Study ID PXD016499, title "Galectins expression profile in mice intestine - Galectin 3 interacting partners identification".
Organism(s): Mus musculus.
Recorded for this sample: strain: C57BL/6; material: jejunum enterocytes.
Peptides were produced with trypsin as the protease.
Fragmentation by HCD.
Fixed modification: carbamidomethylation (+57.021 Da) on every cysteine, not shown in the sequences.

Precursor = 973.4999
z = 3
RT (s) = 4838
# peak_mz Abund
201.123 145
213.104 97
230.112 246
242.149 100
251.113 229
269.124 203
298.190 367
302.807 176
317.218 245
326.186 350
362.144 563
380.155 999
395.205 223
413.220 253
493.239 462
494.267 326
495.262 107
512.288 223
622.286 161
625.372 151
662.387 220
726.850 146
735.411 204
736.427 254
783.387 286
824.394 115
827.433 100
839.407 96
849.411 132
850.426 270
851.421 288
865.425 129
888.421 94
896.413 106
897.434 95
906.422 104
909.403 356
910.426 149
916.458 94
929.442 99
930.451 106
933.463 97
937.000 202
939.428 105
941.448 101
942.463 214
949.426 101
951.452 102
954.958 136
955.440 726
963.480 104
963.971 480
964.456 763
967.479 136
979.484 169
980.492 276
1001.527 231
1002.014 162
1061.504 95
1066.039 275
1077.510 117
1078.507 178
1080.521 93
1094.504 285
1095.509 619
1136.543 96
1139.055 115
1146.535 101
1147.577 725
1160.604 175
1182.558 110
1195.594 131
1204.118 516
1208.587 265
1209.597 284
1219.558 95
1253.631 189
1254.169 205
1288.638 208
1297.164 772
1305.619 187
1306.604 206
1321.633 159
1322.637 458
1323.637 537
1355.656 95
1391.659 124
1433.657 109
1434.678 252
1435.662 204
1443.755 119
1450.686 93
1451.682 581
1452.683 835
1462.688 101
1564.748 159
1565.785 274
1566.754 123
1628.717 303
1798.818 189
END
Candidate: [Delta:H(2)C(2)]-IWSVIYEENCFKPQTIQRPLASGR
Estimated confidence: 0.30
Peak assignments:
- 298.190: a2
- 326.186: b2
- 395.205: b3-H2O
- 413.220: b3
- 512.288: b4
- 625.372: b5
- 662.387: y12 2+
- 937.000: y16 2+
- 1001.527: y17 2+
- 1066.039: y18 2+
- 1139.055: y19-NH3 2+
- 1147.577: y19 2+
- 1195.594: y20-NH3 2+
- 1204.118: y20 2+
- 1253.631: y21 2+
- 1288.638: y22-NH3 2+
- 1297.164: y22 2+